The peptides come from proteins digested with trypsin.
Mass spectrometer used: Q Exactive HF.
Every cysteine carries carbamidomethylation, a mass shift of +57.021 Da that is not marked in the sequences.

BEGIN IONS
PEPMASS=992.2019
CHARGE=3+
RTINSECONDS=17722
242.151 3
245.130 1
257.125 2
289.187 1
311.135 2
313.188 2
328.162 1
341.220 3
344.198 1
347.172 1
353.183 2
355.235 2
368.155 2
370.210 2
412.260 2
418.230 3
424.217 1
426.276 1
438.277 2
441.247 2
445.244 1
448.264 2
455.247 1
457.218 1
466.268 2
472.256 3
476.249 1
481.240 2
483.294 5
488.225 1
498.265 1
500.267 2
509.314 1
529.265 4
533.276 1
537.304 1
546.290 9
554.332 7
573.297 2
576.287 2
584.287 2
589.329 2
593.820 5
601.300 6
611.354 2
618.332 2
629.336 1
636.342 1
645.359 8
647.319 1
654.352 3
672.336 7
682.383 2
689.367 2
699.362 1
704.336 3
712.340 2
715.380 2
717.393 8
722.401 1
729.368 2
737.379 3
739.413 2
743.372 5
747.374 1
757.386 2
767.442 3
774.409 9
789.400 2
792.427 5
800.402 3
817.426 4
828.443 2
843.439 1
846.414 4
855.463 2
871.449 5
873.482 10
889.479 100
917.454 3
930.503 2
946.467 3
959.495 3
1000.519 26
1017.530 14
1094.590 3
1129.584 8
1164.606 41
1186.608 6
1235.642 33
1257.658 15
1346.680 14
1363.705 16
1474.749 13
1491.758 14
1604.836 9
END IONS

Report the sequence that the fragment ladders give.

The precursor appears at m/z 992.2019 with charge 3+; its neutral mass is 2973.584 Da.

For the y series, read from the C-terminus and start from water plus a proton (19.018):
y(n) 289.187: +270.169 = residues left unassigned
y(n) 418.230: +129.043 = E
y(n) 546.290: +128.060 = Q
y(n) 645.359: +99.069 = V
y(n) 792.427: +147.068 = F
y(n) 889.479: +97.052 = P
y(n) 1017.530: +128.051 = Q
y(n) 1164.606: +147.076 = F
y(n) 1235.642: +71.036 = A
y(n) 1363.705: +128.063 = Q
y(n) 1491.758: +128.053 = Q
y(n) 1604.836: +113.078 = L/I
From the end of the y ladder to the whole peptide (MH+): 1369.76 = residues left unassigned

Beginning at a proton (1.007), read the b ions from the N-terminus:
b(n) 341.220: +340.213 = residues left unassigned
b(n) 412.260: +71.040 = A
b(n) 483.294: +71.034 = A
b(n) 554.332: +71.038 = A
b(n) 717.393: +163.061 = Y
b(n) 774.409: +57.016 = G
b(n) 873.482: +99.073 = V
b(n) 1186.608: +313.126 = residues left unassigned
b(n) 1257.658: +71.050 = A

From b 1257.658, y 1604.836 and the neutral mass: 113.10 = L/I

These steps get as far as {340.213}AAAYGV{313.126}ALLQQAFQPFVQE{270.169}, leaving the gaps open. L = Leu or Ile.

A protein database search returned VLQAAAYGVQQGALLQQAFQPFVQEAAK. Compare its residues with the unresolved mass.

340.213: VLQ, 340.211 by calculation
313.126: QQG, 313.139 by calculation
270.169: AAK, 270.169 by calculation
The peptide's calculated mass is 2973.571 Da.

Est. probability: 0.99
Marked peaks: 289.187 is y3; 418.230 is y4; 546.290 is y5; 645.359 is y6; 792.427 is y7; 889.479 is y8; 445.244 is y8^2; 1017.530 is y9; 1164.606 is y10; 1235.642 is y11; 618.332 is y11^2; 1363.705 is y12; 1491.758 is y13; 1604.836 is y14; 341.220 is b3; 412.260 is b4; 483.294 is b5; 554.332 is b6; 717.393 is b7; 774.409 is b8; 873.482 is b9; 1186.608 is b12; 1257.658 is b13; 529.265 is y5-NH3; 1000.519 is y9-NH3; 500.267 is y9-H2O^2; 1346.680 is y12-NH3; 1474.749 is y13-NH3; 737.379 is y13-H2O^2; 466.268 is b5-NH3; 537.304 is b6-NH3; 757.386 is b8-NH3; 855.463 is b9-H2O; 242.151 is internal-LQ; 245.130 is internal-PF; 257.125 is internal-QQ; 313.188 is internal-LQA; 328.162 is internal-QQA; 344.198 is internal-PFV; 347.172 is internal-QAF; 355.235 is internal-LLQ; 370.210 is internal-LQQ; 441.247 is internal-LQQA; 472.256 is internal-QPFV; 601.300 is internal-PFVQE; 672.336 is internal-PFVQEA